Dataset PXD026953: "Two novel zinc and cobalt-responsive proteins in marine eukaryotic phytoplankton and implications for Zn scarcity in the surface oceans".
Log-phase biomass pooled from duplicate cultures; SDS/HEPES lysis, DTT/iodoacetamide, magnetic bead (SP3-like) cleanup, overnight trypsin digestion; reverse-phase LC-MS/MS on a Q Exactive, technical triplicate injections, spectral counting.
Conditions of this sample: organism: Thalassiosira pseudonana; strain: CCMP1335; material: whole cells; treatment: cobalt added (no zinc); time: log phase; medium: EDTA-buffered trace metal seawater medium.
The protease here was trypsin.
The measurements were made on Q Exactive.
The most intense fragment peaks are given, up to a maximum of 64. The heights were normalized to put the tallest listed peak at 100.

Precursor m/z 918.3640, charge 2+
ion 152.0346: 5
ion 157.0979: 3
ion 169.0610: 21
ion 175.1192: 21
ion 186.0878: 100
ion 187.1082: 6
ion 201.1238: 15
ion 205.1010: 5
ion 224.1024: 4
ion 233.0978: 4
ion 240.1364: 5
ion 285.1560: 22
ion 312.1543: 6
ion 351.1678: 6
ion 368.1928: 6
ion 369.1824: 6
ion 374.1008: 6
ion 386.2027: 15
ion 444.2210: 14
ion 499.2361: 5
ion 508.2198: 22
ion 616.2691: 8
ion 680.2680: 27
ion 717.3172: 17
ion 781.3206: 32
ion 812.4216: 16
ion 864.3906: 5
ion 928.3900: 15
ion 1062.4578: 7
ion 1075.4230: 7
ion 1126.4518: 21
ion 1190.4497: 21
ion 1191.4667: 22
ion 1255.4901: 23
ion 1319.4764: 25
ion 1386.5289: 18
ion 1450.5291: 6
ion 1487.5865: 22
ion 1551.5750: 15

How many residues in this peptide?
It contains 16 residues.

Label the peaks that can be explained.
175.1192 y(1); 508.2198 y(4); 680.2680 y(6); 781.3206 y(7); 928.3900 y(8); 1075.4230 y(9); 1190.4497 y(10); 1319.4764 y(11); 1450.5291 y(12); 1551.5750 y(13); 186.0878 b(2); 285.1560 b(3); 386.2027 b(4); 444.2210 y(4)-CH4SO; 616.2691 y(6)-CH4SO; 717.3172 y(7)-CH4SO; 864.3906 y(8)-CH4SO; 1126.4518 y(10)-CH4SO; 1255.4901 y(11)-CH4SO; 1386.5289 y(12)-CH4SO; 1487.5865 y(13)-CH4SO; 169.0610 b(2)-NH3; 368.1928 b(4)-H2O; 369.1824 b(4)-NH3; 499.2361 b(5)-H2O; 201.1238 internal VT; 205.1010 internal TM-CO; 233.0978 internal TM

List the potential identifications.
{"GQVTMEDM[Oxidation]FTGDM[Oxidation]ADR": 0.99}

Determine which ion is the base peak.
m/z 186.0878 is b(2): the first 2 residues (GQ), charge 1+.

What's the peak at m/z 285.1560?
m/z 285.1560 = b(3); the first 3 residues (GQV), charge 1+.

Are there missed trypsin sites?
No, none.

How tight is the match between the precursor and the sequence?
Referenced to the computed m/z of 918.3659, the error is -2.0 ppm.